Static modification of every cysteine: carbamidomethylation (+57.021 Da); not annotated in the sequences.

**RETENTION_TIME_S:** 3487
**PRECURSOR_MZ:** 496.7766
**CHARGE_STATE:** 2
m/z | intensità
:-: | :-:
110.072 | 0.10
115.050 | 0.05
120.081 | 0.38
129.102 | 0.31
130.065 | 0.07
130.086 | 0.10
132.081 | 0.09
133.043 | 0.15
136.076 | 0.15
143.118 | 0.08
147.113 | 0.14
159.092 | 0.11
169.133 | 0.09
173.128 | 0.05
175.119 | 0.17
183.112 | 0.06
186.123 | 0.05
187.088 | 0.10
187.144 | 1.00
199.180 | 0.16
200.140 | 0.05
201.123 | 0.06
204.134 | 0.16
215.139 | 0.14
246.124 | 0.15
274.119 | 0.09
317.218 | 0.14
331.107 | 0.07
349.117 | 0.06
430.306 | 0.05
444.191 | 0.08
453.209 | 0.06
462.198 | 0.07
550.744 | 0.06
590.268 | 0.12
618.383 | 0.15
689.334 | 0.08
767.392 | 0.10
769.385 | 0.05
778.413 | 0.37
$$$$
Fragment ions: 147.113 [y1 +K] | 204.134 [y2 +G] | 317.218 [y3 +L] | 430.306 [y4 +L] | 618.383 [y6 +ST] | 778.413 [y7 +C] | 215.139 [b2 +TL] | 462.198 [b4 +CS] | 129.102 [y1-H2O] | 130.086 [y1-NH3] | 186.123 [y2-H2O] | 444.191 [b4-H2O] | 187.144 [a2] | 331.107 [int(CST-H2O)] | 349.117 [int(CST)] | 133.043 [C(cam) immonium]
Peptide matches: {"TLCSTLLGK": 0.99}
Mods: only the fixed ones | Formula: C42H77N11O14S | Precursor error: +1.4 ppm | Intensity explained: 55% | Source protein: Glycerol-3-phosphate dehydrogenase [NAD(+)] (GEV33_012823, A0A8J6H8F0) | Species: Tenebrio molitor | Order not fixed by the main ion series: T1-L2

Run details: Material from Tenebrio molitor was analysed. Recorded for this sample: material: ovary; time: 1 days post-eclosion. The proteins underwent trypsin digestion. MS instrument: Q Exactive HF | fragmentation: HCD.